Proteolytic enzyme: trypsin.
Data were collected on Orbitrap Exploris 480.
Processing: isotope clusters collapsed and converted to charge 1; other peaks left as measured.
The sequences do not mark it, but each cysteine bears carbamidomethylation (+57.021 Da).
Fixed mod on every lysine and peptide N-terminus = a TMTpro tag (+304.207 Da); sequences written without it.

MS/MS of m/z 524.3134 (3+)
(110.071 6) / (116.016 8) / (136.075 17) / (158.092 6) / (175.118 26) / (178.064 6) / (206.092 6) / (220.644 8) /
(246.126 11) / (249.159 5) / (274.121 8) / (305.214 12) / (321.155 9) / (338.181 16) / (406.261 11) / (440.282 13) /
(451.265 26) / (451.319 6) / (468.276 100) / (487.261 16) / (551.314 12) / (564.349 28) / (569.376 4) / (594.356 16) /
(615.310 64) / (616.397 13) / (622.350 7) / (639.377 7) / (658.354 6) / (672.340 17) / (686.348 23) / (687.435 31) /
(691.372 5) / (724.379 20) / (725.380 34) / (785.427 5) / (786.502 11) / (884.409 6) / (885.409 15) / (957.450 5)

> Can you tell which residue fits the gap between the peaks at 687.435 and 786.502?
Peak-to-peak difference 99.067; matches valine (V), residue mass 99.068.

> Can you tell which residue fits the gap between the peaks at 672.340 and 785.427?
A residue mass of 113.084, that of leucine or isoleucine (L/I), matches the observed gap of 113.087.

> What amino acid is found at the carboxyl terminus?
R = arginine.

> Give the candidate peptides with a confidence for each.
TPLAVINAPASGR
Match confidence: very high, 99%

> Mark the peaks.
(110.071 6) [?] / (116.016 8) [?] / (136.075 17) [?] / (158.092 6) [y1-NH3] / (175.118 26) [y1] / (178.064 6) [?] / (206.092 6) [?] / (220.644 8) [?] /
(246.126 11) [?] / (249.159 5) [?] / (274.121 8) [?] / (305.214 12) [whole tag] / (321.155 9) [?] / (338.181 16) [?] / (406.261 11) [b1] / (440.282 13) [?] /
(451.265 26) [?] / (451.319 6) [?] / (468.276 100) [?] / (487.261 16) [y5] / (551.314 12) [?] / (564.349 28) [?] / (569.376 4) [?] / (594.356 16) [?] /
(615.310 64) [?] / (616.397 13) [b3] / (622.350 7) [?] / (639.377 7) [?] / (658.354 6) [?] / (672.340 17) [y7] / (686.348 23) [?] / (687.435 31) [b4] /
(691.372 5) [?] / (724.379 20) [?] / (725.380 34) [?] / (785.427 5) [y8] / (786.502 11) [b5] / (884.409 6) [?] / (885.409 15) [?] / (957.450 5) [?]